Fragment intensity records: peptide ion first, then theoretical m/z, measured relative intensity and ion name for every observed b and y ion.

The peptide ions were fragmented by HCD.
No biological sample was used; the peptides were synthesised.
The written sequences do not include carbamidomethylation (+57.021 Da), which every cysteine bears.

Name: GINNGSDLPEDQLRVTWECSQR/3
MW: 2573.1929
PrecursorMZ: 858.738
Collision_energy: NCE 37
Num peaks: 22
171.113 12 b2
175.119 29 y1
285.156 8 b3
303.178 5 y2
390.210 3 y3
550.240 22 y4
611.293 4 y9(2+)
667.835 5 y10(2+)
679.283 5 y5
731.865 58 y11(2+)
789.378 20 y12(2+)
853.899 6 y13(2+)
865.362 11 y6
902.426 100 y14(2+)
958.968 63 y15(2+)
966.410 19 y7
1016.481 15 y16(2+)
1059.997 9 y17(2+)
1065.478 19 y8
1088.508 17 y18(2+)
1145.530 8 y19(2+)
1202.551 5 y20(2+)

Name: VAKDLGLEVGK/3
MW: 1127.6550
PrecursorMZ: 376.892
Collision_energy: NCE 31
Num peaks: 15
147.113 47 y1
171.113 18 b2
204.134 100 y2
303.203 67 y3
414.235 75 b4
432.245 59 y4
479.782 24 y9(2+)
515.301 20 y10(2+)
527.319 15 b5
545.329 16 y5
584.340 47 b6
602.351 30 y6
697.424 11 b7
715.435 19 y7
830.462 59 y8

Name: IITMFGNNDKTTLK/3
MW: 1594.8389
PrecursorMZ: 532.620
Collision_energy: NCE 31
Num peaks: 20
147.113 14 y1
227.175 29 b2
260.197 6 y2
328.223 7 b3
361.245 5 y3
462.292 6 y4
467.254 4 y8(2+)
495.764 18 y9(2+)
569.299 76 y10(2+)
590.387 7 y5
606.332 5 b5
634.819 29 y11(2+)
685.343 100 y12(2+)
705.414 3 y6
741.885 14 y13(2+)
819.457 6 y7
933.500 7 y8
990.521 28 y9
1137.590 33 y10
1268.630 3 y11

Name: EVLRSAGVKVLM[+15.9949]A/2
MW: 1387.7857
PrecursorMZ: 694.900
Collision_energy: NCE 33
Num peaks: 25
229.118 10 b2
237.090 79 y2
342.202 1 b3
350.174 56 y3
406.735 2 b8(2+)
449.243 8 y4
470.782 8 b9(2+)
498.303 11 b4
520.317 93 b10(2+)
524.303 2 y10(2+)
576.859 55 b11(2+)
585.336 4 b5
630.379 6 y12(2+)
650.376 12 b12(2+)
656.373 13 b6
676.406 2 y6
713.394 13 b7
733.428 3 y7
804.465 2 y8
812.462 100 b8
891.497 4 y9
940.557 75 b9
1039.626 54 b10
1047.598 3 y10
1152.710 32 b11

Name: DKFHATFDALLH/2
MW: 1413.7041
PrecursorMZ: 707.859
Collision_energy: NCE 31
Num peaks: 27
156.077 100 y1
244.129 7 b2
269.161 26 y2
382.245 3 y3
391.198 8 b3
453.282 7 y4
481.722 1 b8(2+)
512.764 13 y9(2+)
517.241 5 b9(2+)
528.257 12 b4
568.309 3 y5
573.783 5 b10(2+)
586.298 10 y10(2+)
599.294 8 b5
630.325 1 b11(2+)
650.346 6 y11(2+)
700.341 3 b6
715.377 4 y6
816.425 10 y7
847.410 2 b7
887.462 15 y8
962.437 5 b8
1024.521 10 y9
1033.474 10 b9
1146.558 19 b10
1171.589 4 y10
1259.642 22 b11

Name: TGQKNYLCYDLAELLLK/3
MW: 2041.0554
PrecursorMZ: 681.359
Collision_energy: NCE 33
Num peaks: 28
147.113 22 y1
159.076 17 b2
260.197 34 y2
287.135 13 b3
346.672 9 b6(2+)
373.281 32 y3
400.268 1 y7(2+)
403.214 6 b7(2+)
415.230 7 b4
483.229 10 b8(2+)
486.365 31 y4
529.273 26 b5
615.408 40 y5
619.328 5 y10(2+)
622.274 16 b10(2+)
678.816 1 b11(2+)
686.445 97 y6
692.336 100 b6
714.335 2 b12(2+)
799.529 67 y7
805.420 73 b7
878.471 2 y14(2+)
914.556 90 y8
965.451 27 b8
1077.619 62 y9
1128.514 1 b9
1237.650 39 y10
1243.541 15 b10

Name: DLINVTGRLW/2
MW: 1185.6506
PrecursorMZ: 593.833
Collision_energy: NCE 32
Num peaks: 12
205.097 11 y1
229.118 47 b2
318.181 4 y2
342.202 10 b3
456.245 6 b4
531.304 18 y4
555.314 4 b5
632.352 81 y5
731.420 47 y6
845.463 100 y7
869.484 5 b8
958.547 12 y8

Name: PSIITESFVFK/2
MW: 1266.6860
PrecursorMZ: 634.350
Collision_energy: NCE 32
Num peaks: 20
147.113 17 y1
185.092 87 b2
294.181 33 y2
298.176 78 b3
393.250 14 y3
411.260 17 b4
429.224 2 y7(2+)
485.766 2 y8(2+)
512.308 4 b5
540.318 9 y4
627.350 19 y5
641.350 3 b6
728.383 4 b7
756.393 22 y6
857.440 100 y7
875.451 3 b8
970.524 82 y8
974.519 4 b9
1083.609 33 y9
1170.641 43 y10

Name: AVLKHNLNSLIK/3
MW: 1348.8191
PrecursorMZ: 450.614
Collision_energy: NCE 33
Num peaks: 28
147.113 61 y1
171.113 44 b2
187.144 1 y3(2+)
260.197 35 y2
275.179 2 b5(2+)
284.197 4 b3
332.200 12 b6(2+)
373.281 6 y3
388.742 3 b7(2+)
412.292 2 b4
445.764 5 b8(2+)
460.313 20 y4
469.775 100 y8(2+)
489.280 14 b9(2+)
533.822 32 y9(2+)
549.351 6 b5
574.356 29 y5
590.364 41 y10(2+)
639.898 9 y11(2+)
663.394 12 b6
687.440 22 y6
776.478 3 b7
801.483 39 y7
890.521 2 b8
938.542 52 y8
977.553 3 b9
1066.637 4 y9
1090.637 2 b10

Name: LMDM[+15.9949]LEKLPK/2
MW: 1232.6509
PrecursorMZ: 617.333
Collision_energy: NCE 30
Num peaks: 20
147.113 24 y1
244.166 100 y2
245.132 15 b2
357.250 16 y3
360.159 12 b3
437.757 10 y7(2+)
485.345 15 y4
495.270 43 y8(2+)
507.194 9 b4
544.280 2 b9(2+)
560.791 52 y9(2+)
614.387 15 y5
620.278 3 b5
727.471 14 y6
749.321 9 b6
874.507 10 y7
877.416 15 b7
989.534 51 y8
990.500 50 b8
1120.574 9 y9

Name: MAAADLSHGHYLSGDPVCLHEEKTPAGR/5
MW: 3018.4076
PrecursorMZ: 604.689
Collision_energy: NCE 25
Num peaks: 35
175.119 7 y1
200.619 17 y4(2+)
203.085 54 b2
251.143 6 y5(2+)
274.122 24 b3
303.178 7 y3
400.230 49 y4
433.215 10 y11(3+)
496.224 8 b10(2+)
498.589 49 y13(3+)
509.561 7 b15(3+)
512.762 17 y9(2+)
577.756 15 b11(2+)
584.949 9 y16(3+)
634.298 10 b12(2+)
649.320 71 y11(2+)
677.814 12 b13(2+)
698.854 33 y12(2+)
747.380 100 y13(2+)
758.416 7 y7
763.838 45 b15(2+)
787.378 15 y21(3+)
797.361 8 b8
804.894 12 y14(2+)
812.365 11 b16(2+)
816.389 25 y22(3+)
833.404 25 y15(2+)
840.386 8 b23(3+)
854.084 9 y23(3+)
876.920 53 y16(2+)
887.458 20 y8
892.426 22 y24(3+)
916.105 9 y25(3+)
933.462 28 y17(2+)
1024.517 10 y9

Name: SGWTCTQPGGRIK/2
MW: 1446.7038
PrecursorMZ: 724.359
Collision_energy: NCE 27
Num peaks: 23
147.113 6 y1
260.197 4 y2
331.140 14 b3
416.298 2 y3
432.188 11 b4
473.319 4 y4
508.769 5 y9(2+)
530.341 5 y5
559.293 26 y10(2+)
592.218 5 b5
594.764 4 b11(2+)
627.394 100 y6
651.306 4 b12(2+)
652.332 17 y11(2+)
680.843 6 y12(2+)
693.266 3 b6
755.452 19 y7
821.325 11 b7
856.500 22 y8
1016.531 27 y9
1117.578 24 y10
1188.521 4 b11
1301.606 3 b12